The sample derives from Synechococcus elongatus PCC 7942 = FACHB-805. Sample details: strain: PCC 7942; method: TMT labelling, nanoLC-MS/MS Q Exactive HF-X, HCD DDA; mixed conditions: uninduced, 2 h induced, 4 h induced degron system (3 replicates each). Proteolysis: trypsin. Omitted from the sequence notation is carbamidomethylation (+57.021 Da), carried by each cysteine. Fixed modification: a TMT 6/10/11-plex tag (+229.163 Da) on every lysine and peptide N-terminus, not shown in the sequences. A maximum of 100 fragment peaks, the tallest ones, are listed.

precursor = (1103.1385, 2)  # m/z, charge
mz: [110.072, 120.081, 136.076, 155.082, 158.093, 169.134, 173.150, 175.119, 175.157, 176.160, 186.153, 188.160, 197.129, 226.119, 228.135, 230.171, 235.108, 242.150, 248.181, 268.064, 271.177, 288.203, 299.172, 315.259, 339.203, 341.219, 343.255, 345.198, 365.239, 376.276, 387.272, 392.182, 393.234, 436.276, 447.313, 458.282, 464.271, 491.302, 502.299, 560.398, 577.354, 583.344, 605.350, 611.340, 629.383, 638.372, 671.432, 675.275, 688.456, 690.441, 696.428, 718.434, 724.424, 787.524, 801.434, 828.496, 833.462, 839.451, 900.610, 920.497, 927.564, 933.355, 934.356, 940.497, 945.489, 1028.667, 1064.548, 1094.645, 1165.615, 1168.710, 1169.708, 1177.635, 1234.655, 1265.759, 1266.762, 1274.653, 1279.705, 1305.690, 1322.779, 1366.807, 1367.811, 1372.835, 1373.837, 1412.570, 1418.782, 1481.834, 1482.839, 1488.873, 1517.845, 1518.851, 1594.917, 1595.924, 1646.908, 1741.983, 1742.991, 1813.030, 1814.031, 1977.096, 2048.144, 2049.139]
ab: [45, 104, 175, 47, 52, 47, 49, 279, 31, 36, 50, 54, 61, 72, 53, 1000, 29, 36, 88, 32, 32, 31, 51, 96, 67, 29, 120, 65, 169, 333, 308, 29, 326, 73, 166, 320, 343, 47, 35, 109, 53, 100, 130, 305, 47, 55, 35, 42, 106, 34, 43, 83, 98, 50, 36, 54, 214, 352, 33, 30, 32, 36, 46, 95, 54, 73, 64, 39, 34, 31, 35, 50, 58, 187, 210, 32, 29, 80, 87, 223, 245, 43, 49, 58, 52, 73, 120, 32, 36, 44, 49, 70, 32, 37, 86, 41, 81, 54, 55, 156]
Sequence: IDFIDSSGLGALVQLAK
Probability: 85%
Also possible: YAFIDTPGALVGGVLDVLR, probability 5%
Another sequence also explains some of the peaks.
Mods: only the fixed ones
Molecular formula: C95[13C]8H171N21[15N]2O29
Calculated mass: 2204.2822 Da
Explained intensity: 38%
Bond coverage: 15 of 16
Observed mass: 2204.262 Da
Order not shown by the fragments: S7-G8
Peak assignments for the first candidate:
- 120.081: imm(F)
- 228.135: int(GLG)
- 230.171: intact tag
- 242.150: int(LGA)
- 299.172: int(GLGA)
- 315.259: a1
- 341.219: int(LVQ)
- 343.255: b1
- 376.276: y1
- 447.313: y2
- 458.282: b2
- 560.398: y3
- 577.354: a3
- 605.350: b3
- 671.432: y4-NH3
- 688.456: y4
- 690.441: a4
- 718.434: b4
- 787.524: y5
- 833.462: b5
- 900.610: y6
- 920.497: b6
- 1028.667: y8
- 1064.548: b8
- 1094.645: parent-NH3++
- 1177.635: b9
- 1234.655: b10
- 1305.690: b11
- 1372.835: y12
- 1373.837: y12 13C
- 1418.782: b12
- 1517.845: b13
- 1518.851: b13 13C